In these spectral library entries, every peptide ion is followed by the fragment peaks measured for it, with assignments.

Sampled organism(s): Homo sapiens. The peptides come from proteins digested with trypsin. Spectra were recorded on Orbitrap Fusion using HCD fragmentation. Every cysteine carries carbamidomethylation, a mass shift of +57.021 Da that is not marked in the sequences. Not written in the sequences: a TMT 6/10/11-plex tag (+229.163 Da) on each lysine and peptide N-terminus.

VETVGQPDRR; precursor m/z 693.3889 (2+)
138.0548 22
149.5329 17
149.5398 27
149.5459 66
149.5535 41
149.5595 33
149.5663 20
173.4568 50
175.1189 440 y1
230.1703 84 cleaved tag
248.1805 44
271.1877 17
301.2437 45 a1
313.2090 51 y2-H2O
314.1939 42 y2-NH3
329.2382 66 b1
331.2198 263 y2
458.2810 84 b2
559.3287 62 b3
592.3397 21
597.3263 19 b9-H2O²⁺
606.3331 133 b9²⁺
614.8381 32
615.3385 316
630.4009 16 a4
654.3696 47
658.3983 73 b4
659.3301 33
662.3704 28
662.8733 29
663.3742 221
671.3765 32
672.3800 60
675.3776 42
675.8727 155
683.8855 32
684.3839 879 precursor-H2O²⁺
684.8820 999 precursor-NH3²⁺
709.0198 19
715.4186 40 b5
754.3865 16
815.4882 29
843.4779 181 b6
910.4844 23 y8-H2O
928.5017 23 y8
961.4832 18
1039.5305 28 y9-H2O
1040.5171 25 y9-NH3
1054.5520 22
1055.5573 330 b8
1057.5389 35 y9
1063.0221 17
1072.5693 18
1073.5668 19
1168.6215 17
1169.6345 40
1183.6625 43 a9
1193.6467 40 b9-H2O
1210.6329 35
1211.6558 208 b9
1213.6453 45
1227.6416 17
1228.6433 38
1229.6577 40
Probability: 99%

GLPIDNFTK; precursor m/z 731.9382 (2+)
110.0713 249
120.0804 64 imm F
136.0757 94
173.1494 56
173.4592 535
175.1188 160
183.1489 112
230.1701 890 cleaved tag
246.1558 77
248.1806 436
287.1914 341 b1
329.2381 102
372.2804 399 a2
376.2753 393 y1
400.2754 795 b2
473.3281 215
477.3238 221 y2
532.3054 58 y7²⁺
545.3340 72
564.8065 70
578.8004 129
610.4142 103 b4
624.3895 98 y3
633.3336 55
647.3309 64
675.8462 57
676.3450 61
684.4264 123
700.4056 72
709.6828 85
709.9302 57
710.0168 72
722.9189 164
723.4258 170 precursor-NH3²⁺
723.9078 77
725.4402 500 b5
738.4355 510 y4
834.4755 66
839.4889 88 b6
842.4619 94
844.4335 57
853.4636 204 y5
871.4404 61
899.4754 169
949.5082 61 y6-NH3
966.5490 74 y6
985.9521 58
986.5570 93 b7
1017.9998 92
1018.5027 130
1020.5200 74
1063.5990 999 y7
1087.5999 56 b8
1135.5795 136
1176.6868 63 y8
1233.7090 96
1234.7128 98
1288.7057 61
1289.7286 71
1304.7444 202
1305.7440 378
1306.7419 451
1307.7491 460
1308.7495 495
Probability: 99%